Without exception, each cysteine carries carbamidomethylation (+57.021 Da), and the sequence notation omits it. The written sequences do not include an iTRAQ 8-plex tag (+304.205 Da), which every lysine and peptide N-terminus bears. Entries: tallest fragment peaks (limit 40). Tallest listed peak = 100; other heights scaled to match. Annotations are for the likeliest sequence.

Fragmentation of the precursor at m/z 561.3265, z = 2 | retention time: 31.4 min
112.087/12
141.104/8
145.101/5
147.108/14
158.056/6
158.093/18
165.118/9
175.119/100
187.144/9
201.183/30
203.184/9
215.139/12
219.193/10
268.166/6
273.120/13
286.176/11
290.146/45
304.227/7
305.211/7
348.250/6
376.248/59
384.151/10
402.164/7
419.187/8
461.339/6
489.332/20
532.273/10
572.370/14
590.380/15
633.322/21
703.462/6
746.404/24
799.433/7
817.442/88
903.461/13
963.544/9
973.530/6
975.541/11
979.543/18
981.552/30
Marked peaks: 175.119 is y1, 376.248 is b1, 290.146 is y2, 746.404 is y6, 633.322 is y5, 489.332 is b2, 158.093 is y1-NH3, 590.380 is b3, 572.370 is b3-H2O, 273.120 is y2-NH3, 215.139 is int. IT, 112.087 is imm. R-NH3, 532.273 is y4, 187.144 is int. IT-CO, 419.187 is y3, 402.164 is y3-NH3, 305.211 is cleaved tag, 348.250 is a1, 703.462 is b4, 461.339 is a2
Peptide candidates:
1. AITLEDR (prob. 99%)
PTMs: only the fixed ones
Chemical formula: C41[13C]7H84N13[15N]O16
Theoretical neutral mass: 1120.6395 Da
Error: -0.9 ppm
Explained intensity: 57%
Backbone bonds with an ion: 6 of 6
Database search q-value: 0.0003
Measured neutral mass: 1120.638 Da

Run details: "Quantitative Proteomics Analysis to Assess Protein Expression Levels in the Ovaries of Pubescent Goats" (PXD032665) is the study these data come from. Species: Capra hircus. Conditions of this sample: strain: Anhui white goat; material: ovary; itraq mix: prepubertal and pubertal ovaries. The peptides result from digestion with trypsin. Data acquired on Q Exactive HF.